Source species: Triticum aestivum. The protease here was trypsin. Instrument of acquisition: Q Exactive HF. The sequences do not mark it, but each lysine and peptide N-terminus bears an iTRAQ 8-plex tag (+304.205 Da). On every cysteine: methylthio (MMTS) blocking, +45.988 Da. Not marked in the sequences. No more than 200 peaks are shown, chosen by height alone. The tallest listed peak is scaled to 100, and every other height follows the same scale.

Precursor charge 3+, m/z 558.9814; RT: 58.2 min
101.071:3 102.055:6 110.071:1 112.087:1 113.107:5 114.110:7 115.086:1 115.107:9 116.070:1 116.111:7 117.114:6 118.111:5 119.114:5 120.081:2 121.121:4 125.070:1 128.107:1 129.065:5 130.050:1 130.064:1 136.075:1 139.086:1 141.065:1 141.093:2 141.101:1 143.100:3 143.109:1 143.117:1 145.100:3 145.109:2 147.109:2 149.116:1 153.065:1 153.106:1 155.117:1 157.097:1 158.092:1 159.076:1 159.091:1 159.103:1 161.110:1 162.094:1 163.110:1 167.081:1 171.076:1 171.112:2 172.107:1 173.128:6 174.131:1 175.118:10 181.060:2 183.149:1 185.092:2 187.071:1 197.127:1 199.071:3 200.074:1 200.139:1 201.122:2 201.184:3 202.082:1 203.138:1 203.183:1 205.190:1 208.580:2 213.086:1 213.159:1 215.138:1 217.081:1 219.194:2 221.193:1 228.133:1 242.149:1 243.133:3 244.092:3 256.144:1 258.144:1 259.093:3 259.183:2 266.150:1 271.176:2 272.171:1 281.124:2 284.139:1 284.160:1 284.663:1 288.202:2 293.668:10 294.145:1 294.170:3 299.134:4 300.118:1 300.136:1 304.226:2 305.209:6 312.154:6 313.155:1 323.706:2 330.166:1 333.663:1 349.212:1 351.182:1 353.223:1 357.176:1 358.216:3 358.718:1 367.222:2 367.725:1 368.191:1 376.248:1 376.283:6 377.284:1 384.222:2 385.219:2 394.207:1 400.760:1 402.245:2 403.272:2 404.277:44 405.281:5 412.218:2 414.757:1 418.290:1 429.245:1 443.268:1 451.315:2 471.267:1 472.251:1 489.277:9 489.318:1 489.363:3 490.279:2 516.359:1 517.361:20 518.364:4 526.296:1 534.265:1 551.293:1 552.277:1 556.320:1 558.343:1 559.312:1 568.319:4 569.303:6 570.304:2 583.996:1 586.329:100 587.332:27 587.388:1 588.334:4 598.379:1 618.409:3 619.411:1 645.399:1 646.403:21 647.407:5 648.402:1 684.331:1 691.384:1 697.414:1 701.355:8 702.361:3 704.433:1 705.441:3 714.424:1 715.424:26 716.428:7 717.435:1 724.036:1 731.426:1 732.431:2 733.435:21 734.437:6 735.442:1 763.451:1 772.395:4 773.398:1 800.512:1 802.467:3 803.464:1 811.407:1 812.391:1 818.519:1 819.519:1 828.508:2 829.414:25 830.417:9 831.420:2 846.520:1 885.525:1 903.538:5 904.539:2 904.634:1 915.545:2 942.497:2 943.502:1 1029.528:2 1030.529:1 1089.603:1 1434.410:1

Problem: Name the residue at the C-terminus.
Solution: It is arginine (R).

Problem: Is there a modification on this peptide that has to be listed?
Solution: Nope.

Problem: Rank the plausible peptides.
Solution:
* VLESLGADPSNIR [99%]

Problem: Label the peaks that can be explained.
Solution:
y1	175.118
y2	288.202
y3	402.245
y4	489.277
y5	586.329
y5(2+)	293.668
y6	701.355
y6(2+)	351.182
y7	772.395
y8	829.414
y9	942.497
y10	1029.528
b1	404.277
b2	517.361
b3	646.403
b4	733.435
b5	846.520
b6	903.538
b8	1089.603
y1-NH3	158.092
y2-NH3	271.176
y3-NH3	385.219
y4-H2O	471.267
y4-NH3	472.251
y5-H2O	568.319
y5-NH3	569.303
y6-NH3	684.331
y8-H2O	811.407
y8-NH3	812.391
b4-H2O	715.424
b5-H2O	828.508
b6-H2O	885.525
a1	376.283
a2	489.363
a3	618.409
a4	705.441
int(GA-CO)	101.071
int(GA)	129.065
int(LG-CO)	143.117
int(PS-CO)	157.097
int(AD-CO)	159.076
int(PS-H2O)	167.081
int(LG)	171.112
int(SL-CO)	173.128
int(PS)	185.092
int(AD)	187.071
int(ES-H2O)	199.071
int(NI-CO)	200.139
int(SL)	201.122
int(SN)	202.082
int(DP)	213.086
int(LE-CO)	215.138
int(ES)	217.081
int(NI)	228.133
int(LGA)	242.149
int(LE)	243.133
int(GAD)	244.092
int(SLG)	258.144
int(PSN-H2O)	281.124
int(PSN)	299.134
int(DPS)	300.118
int(LES-H2O)	312.154
int(LES)	330.166
int(LGAD)	357.176
int(PSNI)	412.218
immonium E	102.055
immonium R-NH3	112.087
whole tag	305.209
tag reporter	113.107
tag reporter	114.110
tag reporter	115.107
tag reporter	116.111
tag reporter	117.114
tag reporter	118.111
tag reporter	119.114
tag reporter	121.121
int(SL-CO) 13C	174.131
int(ES-H2O) 13C	200.074
y5(2+) 13C	294.170
int(PSN) 13C	300.136
int(LES-H2O) 13C	313.155
a1 13C	377.284
b1 13C	405.281
y4 13C	490.279
b2 13C	518.364
y5-NH3 13C	570.304
y5 13C	587.332
y5 13C2	588.334
a3 13C	619.411
b3 13C	647.407
y6 13C	702.361
b4-H2O 13C	716.428
b4-H2O 13C2	717.435
b4 13C	734.437
b4 13C2	735.442
y7 13C	773.398
y8 13C	830.417
y8 13C2	831.420
b6 13C	904.539
y9 13C	943.502
y10 13C	1030.529

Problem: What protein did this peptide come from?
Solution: Clp R domain-containing protein (LOC123102898, A0A3B6KF51), residues 211 to 223; the same sequence is also encoded elsewhere (other genes: 3).

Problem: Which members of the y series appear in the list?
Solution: y1, y2, y3, y4, y5, y6, y7, y8, y9 and y10.